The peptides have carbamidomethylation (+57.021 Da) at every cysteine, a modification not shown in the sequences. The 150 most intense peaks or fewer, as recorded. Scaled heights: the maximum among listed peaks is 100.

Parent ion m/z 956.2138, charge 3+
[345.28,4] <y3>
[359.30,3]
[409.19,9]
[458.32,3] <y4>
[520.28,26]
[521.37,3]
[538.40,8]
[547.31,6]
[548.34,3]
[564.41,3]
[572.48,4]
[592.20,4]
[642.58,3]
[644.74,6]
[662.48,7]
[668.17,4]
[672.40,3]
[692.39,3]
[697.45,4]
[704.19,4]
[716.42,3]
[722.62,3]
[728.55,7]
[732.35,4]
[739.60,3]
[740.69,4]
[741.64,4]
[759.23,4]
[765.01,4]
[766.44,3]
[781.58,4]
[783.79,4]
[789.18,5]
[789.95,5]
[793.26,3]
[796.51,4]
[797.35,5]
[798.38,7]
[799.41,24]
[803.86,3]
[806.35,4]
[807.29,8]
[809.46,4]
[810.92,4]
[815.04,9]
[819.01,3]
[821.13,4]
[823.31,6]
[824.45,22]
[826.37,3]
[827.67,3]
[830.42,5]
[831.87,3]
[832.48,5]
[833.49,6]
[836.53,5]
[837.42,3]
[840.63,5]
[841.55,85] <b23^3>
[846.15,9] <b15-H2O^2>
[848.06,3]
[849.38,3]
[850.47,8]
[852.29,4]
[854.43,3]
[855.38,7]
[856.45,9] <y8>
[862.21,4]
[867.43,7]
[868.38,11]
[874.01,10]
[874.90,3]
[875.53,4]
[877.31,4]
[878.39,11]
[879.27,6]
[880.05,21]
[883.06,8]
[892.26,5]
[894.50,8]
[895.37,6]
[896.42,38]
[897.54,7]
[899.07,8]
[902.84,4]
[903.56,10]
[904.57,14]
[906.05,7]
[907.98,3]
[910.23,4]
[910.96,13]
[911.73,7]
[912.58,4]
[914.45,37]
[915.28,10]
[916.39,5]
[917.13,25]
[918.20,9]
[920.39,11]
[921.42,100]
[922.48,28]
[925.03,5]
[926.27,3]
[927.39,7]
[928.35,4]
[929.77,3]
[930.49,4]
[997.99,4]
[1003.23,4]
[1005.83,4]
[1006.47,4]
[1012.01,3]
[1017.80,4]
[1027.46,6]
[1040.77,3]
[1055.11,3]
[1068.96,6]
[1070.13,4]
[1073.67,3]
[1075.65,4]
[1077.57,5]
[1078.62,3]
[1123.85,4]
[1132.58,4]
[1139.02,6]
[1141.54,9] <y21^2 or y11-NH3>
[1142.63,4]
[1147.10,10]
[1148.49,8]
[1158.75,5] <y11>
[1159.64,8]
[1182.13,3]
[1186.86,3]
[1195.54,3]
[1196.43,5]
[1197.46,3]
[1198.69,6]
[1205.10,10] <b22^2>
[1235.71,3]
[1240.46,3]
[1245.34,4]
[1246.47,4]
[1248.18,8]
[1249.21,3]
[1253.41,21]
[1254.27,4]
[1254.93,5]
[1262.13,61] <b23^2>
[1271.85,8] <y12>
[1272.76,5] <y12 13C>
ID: DDKNLKVRVNNNGKISSKKGVNLPKT (0.99)
Modified residues: none; Chemical formula: C122H216N40O39; Bonds covered: 5 of 25; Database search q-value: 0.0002; Taxon: Schizosaccharomyces pombe; Residues whose order the peaks leave open: D1-K14, S16-K18, K19-N22, P24-T26

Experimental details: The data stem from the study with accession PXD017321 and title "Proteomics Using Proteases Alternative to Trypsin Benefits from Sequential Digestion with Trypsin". The sample originates from Schizosaccharomyces pombe OY26. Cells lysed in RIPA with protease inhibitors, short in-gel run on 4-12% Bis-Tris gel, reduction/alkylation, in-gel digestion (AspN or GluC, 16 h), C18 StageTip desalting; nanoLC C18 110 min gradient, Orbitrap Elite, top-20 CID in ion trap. Sample conditions: strain: oy26; material: whole cell lysate; extract: in-gel digest with AspN. The digestion used Asp-N. Note that the data were acquired on LTQ Orbitrap Elite with CID fragmentation. Low-resolution MS/MS; allow 0.5 m/z on fragment masses.